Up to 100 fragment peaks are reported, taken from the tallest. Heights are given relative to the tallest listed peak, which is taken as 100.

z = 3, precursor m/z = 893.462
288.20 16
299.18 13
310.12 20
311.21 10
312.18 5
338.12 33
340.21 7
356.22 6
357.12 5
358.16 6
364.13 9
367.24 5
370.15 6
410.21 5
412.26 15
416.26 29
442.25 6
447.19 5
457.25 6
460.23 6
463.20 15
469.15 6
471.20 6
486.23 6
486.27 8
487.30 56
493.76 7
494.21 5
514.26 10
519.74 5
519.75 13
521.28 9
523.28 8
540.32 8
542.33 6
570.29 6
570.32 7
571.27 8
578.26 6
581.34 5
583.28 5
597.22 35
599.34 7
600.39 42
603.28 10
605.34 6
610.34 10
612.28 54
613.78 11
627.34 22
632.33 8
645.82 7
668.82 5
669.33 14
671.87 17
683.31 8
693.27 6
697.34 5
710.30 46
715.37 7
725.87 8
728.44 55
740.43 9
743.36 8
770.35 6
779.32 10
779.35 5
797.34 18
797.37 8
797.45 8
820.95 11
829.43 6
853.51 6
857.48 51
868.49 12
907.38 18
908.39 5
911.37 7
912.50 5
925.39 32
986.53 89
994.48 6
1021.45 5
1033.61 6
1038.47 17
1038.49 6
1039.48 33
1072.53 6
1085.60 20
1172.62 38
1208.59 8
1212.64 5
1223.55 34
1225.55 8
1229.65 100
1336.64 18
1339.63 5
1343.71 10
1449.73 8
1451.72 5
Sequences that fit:
  YC[Propionamide]MQLSQIQGLIGSVEEQLAQLR 0.99
PTMs: propionamide on C2
Explained intensity: 61%
Cleavages seen: 19 of 22
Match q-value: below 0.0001
Protein match: Keratin, type I cytoskeletal 16 (KRT16, P08779)
Location: 368-390
Residues whose order the peaks leave open: Y1-C2, Q9-G10, L22-R23
Assignments: 288.20 is y2 | 416.26 is y3 | 487.30 is y4 | 600.39 is y5 | 728.44 is y6 | 857.48 is y7 | 986.53 is y8 | 493.76 is y8++ | 1085.60 is y9 | 1172.62 is y10 | 1229.65 is y11 | 671.87 is y12++ | 820.95 is y15++ | 338.12 is b2 | 469.15 is b3 | 597.22 is b4 | 710.30 is b5 | 797.34 is b6 | 925.39 is b7 | 1038.47 is b8 | 1223.55 is b10 | 1336.64 is b11 | 1449.73 is b12 | 356.22 is y6-NH3++ | 1212.64 is y11-NH3 | 868.49 is y16-H2O++ | 693.27 is b5-NH3 | 779.32 is b6-H2O | 907.38 is b7-H2O | 1021.45 is b8-NH3 | 310.12 is a2 | 358.16 is int VEE | 412.26 is int IQGL | 460.23 is int MQLS

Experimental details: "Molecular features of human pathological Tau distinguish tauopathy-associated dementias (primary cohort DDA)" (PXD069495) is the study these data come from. Sample from Homo sapiens. Recorded for this sample: material: cerebral cortex; clinical group: Alzheimer disease; extract: sarkosyl-insoluble fraction. Proteolysis: trypsin. The peptides were measured on timsTOF Pro.